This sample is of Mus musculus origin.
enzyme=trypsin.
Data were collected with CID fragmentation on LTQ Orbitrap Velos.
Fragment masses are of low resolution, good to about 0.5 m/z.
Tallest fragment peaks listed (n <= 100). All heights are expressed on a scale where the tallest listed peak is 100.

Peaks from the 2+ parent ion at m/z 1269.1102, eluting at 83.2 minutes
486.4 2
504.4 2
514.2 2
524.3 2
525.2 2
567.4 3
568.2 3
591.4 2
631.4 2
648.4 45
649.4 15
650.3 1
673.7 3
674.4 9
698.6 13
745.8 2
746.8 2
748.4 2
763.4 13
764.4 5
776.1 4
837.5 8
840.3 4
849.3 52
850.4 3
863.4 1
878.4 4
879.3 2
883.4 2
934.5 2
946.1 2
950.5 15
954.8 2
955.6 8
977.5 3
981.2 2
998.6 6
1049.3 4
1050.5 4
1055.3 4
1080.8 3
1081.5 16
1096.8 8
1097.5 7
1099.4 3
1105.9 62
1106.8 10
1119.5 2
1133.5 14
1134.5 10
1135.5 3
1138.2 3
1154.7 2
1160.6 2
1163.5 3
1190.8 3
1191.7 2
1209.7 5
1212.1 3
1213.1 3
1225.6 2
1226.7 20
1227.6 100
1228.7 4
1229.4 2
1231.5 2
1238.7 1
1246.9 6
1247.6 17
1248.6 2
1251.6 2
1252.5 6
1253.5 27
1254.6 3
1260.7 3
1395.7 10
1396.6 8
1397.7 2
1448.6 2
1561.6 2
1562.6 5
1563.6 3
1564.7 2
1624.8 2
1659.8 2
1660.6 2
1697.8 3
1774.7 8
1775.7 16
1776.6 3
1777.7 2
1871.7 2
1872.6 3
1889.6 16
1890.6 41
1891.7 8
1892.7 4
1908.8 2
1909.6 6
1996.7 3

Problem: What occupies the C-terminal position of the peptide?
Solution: Lysine, K.

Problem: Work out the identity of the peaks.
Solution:
- 591.4: y3 +SQK[TMT6plex]
- 648.4: y4 +G
- 763.4: y5 +D
- 878.4: y6 +D
- 977.5: y7 +V
- 1133.5: y8 +R
- 1248.6: y9 +D
- 1395.7: y10 +F
- 698.6: y10^2
- 849.3: y12^2 +WD
- 998.6: y15^2 +SPD
- 1105.9: y17^2 +TL
- 1659.8: b14
- 1774.7: b15 +D
- 1081.5: b19^2
- 486.4: y2-H2O
- 1096.8: y17-H2O^2
- 524.3: b5-H2O
- 649.4: y4 iso1
- 764.4: y5 iso1
- 879.3: y6 iso1
- 1134.5: y8 iso1
- 1396.6: y10 iso1
- 1660.6: b14 iso1

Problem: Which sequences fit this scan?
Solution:
1. [Acetyl]-AVDTLSPDWDFDRVDDGSQK[TMT6plex] | 0.99

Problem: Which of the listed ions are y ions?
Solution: y3, y4, y5, y6, y7, y8, y9, y10, y12, y15 and y17.

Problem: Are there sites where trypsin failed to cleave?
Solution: Cleavage did not occur after R13; the total is 1.

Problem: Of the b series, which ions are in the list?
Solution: b14, b15 and b19.

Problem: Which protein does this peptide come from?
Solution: WASH complex subunit 4 (Washc4, Q3UMB9), residues 2 to 21.